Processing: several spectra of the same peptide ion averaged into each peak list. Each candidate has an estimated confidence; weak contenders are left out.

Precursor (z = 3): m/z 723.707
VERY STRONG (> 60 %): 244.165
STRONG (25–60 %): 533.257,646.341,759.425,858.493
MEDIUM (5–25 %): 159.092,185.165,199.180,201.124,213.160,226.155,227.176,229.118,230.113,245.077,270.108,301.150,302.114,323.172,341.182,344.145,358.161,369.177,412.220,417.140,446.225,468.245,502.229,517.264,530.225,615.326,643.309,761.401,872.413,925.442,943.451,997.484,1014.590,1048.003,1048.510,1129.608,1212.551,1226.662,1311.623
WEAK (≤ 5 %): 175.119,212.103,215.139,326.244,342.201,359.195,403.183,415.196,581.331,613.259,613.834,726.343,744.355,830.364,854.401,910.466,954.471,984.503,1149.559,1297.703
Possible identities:
1. LDDWLTQAPDGVVLLSSDPK, 0.99
PTMs: none; Monoisotopic mass: 2168.1001 Da; Share of listed intensity explained: 85%; Backbone bonds with an ion: 17 of 19; Stretches of unproven order: L1-D2, P19-K20
Peak identities: 159.092 (imm(W)) | 185.165 (int(VL-CO)) | 199.180 (int(LL-CO)) | 201.124 (a2) | 212.103 (int(TQ-H2O)) | 213.160 (int(VL)) | 215.139 (int(LT)) | 226.155 (y2-H2O) | 227.176 (int(LL)) | 229.118 (b2) | 230.113 (int(TQ)) | 244.165 (y2) | 270.108 (int(PDG)) | 301.150 (int(TQA)) | 302.114 (int(DW)) | 326.244 (int(VLL)) | 341.182 (y3-H2O) | 344.145 (b3) | 359.195 (y3) | 369.177 (int(PDGV)) | 403.183 (int(LSSD)) | 415.196 (int(DWL)) | 417.140 (int(DDW)) | 446.225 (y4) | 468.245 (int(PDGVV)) | 502.229 (a4) | 530.225 (b4) | 533.257 (y5) | 581.331 (int(PDGVVL)) | 613.834 (y12++) | 643.309 (b5) | 646.341 (y6) | 726.343 (b6-H2O) | 744.355 (b6) | 759.425 (y7) | 854.401 (b7-H2O) | 858.493 (y8) | 872.413 (b7) | 925.442 (b8-H2O) | 943.451 (b8) | 1014.590 (y10) | 1129.608 (y11) | 1212.551 (b11) | 1226.662 (y12) | 1297.703 (y13) | 1311.623 (b12)

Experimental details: Sample: Escherichia coli. Spectra were acquired by HCD fragmentation.